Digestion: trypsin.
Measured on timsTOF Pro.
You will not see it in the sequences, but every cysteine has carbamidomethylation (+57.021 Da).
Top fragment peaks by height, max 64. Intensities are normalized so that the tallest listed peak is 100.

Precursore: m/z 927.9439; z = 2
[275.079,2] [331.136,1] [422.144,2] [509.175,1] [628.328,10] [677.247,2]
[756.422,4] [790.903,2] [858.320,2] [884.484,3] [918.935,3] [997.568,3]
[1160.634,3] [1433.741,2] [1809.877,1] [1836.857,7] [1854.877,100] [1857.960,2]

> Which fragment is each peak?
y6 (628.328), y7 +K (756.422), y8 +Q (884.484), y9 +L (997.568), y10 +Y (1160.634), y12 +SW (1433.741), y13++ +F (790.903), b2 +NC (275.079), b3 +F (422.144), b4 +S (509.175), b6 +WY (858.320), b5-H2O (677.247), prec-H2O++ (918.935), prec (1854.877)

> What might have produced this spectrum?
#1 NCFSWYLQKPGETPK [0.99]

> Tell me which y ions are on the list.
y6, y7, y8, y9, y10, y12 and y13.

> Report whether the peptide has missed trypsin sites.
None present.

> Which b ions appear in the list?
b2, b3, b4 and b6.